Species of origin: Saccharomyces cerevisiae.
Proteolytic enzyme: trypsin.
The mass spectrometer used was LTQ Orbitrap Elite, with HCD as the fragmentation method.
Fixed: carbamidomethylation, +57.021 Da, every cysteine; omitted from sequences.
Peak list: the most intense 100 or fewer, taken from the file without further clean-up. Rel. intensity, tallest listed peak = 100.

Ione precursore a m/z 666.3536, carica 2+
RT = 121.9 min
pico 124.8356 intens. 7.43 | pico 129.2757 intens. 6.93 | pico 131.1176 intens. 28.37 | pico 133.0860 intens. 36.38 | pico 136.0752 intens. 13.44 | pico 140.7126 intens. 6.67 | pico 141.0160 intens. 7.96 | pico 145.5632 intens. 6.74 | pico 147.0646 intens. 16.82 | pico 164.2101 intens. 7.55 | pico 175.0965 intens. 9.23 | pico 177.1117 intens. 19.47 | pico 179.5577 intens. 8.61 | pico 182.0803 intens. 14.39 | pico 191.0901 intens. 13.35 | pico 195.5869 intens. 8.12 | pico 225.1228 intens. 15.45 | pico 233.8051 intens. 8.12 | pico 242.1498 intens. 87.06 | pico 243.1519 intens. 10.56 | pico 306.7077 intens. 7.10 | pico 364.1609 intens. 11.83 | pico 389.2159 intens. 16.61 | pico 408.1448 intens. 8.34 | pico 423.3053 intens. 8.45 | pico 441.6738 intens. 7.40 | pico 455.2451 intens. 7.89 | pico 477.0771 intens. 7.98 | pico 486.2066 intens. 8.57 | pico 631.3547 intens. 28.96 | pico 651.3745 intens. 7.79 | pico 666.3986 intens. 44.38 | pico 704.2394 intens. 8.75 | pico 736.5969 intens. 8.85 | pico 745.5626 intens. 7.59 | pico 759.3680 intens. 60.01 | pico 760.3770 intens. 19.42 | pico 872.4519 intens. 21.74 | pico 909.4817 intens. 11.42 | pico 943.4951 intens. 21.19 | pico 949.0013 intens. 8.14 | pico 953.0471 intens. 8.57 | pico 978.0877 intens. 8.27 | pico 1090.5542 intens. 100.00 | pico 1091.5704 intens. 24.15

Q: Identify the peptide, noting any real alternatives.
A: LQFALPHETLY - secure, 99%

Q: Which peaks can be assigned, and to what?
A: 136.0752 imm(Y); 182.0803 y1; 225.1228 b2-NH3; 242.1498 b2; 243.1519 b2 13C; 364.1609 internal PHE; 389.2159 b3; 759.3680 y6; 760.3770 y6 13C; 872.4519 y7; 943.4951 y8; 1090.5542 y9

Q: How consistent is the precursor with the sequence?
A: Against the calculated m/z of 666.3533, the error is +0.4 ppm.

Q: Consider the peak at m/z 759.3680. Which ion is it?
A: m/z 759.3680 is due to y6, that is, the last 6 residues (PHETLY), charge 1+.